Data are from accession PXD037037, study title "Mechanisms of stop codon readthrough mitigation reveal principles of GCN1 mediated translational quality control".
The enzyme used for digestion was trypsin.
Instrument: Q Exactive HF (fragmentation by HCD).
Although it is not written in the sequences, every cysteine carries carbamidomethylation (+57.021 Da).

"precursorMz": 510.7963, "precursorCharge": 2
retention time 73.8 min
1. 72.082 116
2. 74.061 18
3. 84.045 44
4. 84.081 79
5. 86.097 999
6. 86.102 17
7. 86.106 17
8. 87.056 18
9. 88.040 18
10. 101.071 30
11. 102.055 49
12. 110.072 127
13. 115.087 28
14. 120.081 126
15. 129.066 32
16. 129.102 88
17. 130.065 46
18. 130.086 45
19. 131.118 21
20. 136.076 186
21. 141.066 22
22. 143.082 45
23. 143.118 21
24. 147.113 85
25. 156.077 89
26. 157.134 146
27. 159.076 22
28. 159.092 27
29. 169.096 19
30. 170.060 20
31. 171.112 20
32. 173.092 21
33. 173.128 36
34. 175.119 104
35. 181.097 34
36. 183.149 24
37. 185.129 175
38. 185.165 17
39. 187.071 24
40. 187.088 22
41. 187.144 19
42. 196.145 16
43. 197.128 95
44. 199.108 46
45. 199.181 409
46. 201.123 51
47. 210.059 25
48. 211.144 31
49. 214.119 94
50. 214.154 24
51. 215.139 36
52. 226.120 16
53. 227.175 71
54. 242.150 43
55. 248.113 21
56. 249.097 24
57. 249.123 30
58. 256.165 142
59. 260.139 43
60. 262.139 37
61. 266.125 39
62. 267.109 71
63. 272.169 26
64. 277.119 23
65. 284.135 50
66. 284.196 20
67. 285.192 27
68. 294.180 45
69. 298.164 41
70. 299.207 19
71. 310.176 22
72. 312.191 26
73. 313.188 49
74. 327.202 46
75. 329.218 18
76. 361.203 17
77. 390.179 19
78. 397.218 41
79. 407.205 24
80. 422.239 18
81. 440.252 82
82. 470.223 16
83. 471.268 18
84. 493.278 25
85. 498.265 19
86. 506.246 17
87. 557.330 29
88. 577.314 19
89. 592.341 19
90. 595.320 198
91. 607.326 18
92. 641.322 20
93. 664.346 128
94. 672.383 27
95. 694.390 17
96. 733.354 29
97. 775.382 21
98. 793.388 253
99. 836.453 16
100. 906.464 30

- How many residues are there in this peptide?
  Residues: 10.

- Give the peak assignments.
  {"156.077": "y1", "284.135": "y2", "397.218": "y3", "498.265": "y4", "595.320": "y5", "298.164": "y5++", "694.390": "y6", "836.453": "y8", "185.129": "b2", "256.165": "b3", "327.202": "b4", "266.125": "y2-H2O", "267.109": "y2-NH3", "577.314": "y5-H2O", "157.134": "a2", "299.207": "a4", "214.119": "int. AAA", "242.150": "int. AAV", "294.180": "int. PTI-H2O", "312.191": "int. PTI", "313.188": "int. AAAV", "440.252": "int. PTIQ", "72.082": "immonium V", "74.061": "immonium T", "84.045": "immonium Q-NH3", "86.097": "immonium L/I", "101.071": "immonium Q", "110.072": "immonium H"}

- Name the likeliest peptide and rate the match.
  IAAAVPTIQH
Match confidence: 0.99

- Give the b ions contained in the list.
  b2, b3 and b4.